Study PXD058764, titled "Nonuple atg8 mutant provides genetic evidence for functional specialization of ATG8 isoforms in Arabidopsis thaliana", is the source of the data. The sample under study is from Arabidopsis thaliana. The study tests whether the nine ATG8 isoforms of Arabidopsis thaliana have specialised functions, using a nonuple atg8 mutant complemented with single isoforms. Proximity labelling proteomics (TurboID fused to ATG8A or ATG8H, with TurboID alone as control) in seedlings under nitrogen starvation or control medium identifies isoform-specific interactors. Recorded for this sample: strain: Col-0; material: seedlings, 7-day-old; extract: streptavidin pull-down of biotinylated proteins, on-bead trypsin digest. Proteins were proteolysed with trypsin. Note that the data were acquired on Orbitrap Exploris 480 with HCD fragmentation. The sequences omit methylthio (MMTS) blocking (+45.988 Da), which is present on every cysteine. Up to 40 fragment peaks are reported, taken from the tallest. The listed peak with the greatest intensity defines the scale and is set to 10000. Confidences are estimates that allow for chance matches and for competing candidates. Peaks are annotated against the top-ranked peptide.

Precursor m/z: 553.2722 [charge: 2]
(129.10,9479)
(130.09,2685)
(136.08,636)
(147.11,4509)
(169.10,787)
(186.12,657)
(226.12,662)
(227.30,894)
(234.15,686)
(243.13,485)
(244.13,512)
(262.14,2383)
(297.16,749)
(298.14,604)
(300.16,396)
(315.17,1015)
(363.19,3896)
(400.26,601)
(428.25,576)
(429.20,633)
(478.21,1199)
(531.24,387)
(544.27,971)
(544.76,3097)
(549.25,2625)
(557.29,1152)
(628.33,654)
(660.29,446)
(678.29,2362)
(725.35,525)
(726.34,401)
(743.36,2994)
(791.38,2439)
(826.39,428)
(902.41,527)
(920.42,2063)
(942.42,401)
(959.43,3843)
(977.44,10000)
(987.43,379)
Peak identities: 147.11: y(1), 262.14: y(2), 363.19: y(3), 478.21: y(4), 549.25: y(5), 678.29: y(6), 791.38: y(7), 920.42: y(8), 977.44: y(9), 186.12: b(2), 315.17: b(3), 428.25: b(4), 557.29: b(5), 628.33: b(6), 743.36: b(7), 959.43: b(9), 129.10: y(1)-H2O, 130.09: y(1)-NH3, 244.13: y(2)-H2O, 531.24: y(5)-H2O, 660.29: y(6)-H2O, 902.41: y(8)-H2O, 169.10: b(2)-NH3, 297.16: b(3)-H2O, 298.14: b(3)-NH3, 725.35: b(7)-H2O, 726.34: b(7)-NH3, 826.39: b(8)-H2O, 942.42: b(9)-NH3, 400.26: a(4), 544.27: parent-H2O++, 544.76: parent-NH3++, 243.13: EL internal, 300.16: GEL internal, 429.20: GELE internal
Candidate sequences: {"KGELEADTDK": "99%"}
Molecular formula: C45H76N12O20 | Matched intensity: 95% | Backbone bonds with an ion: 9 of 9 | Neutral mass: 1104.530 Da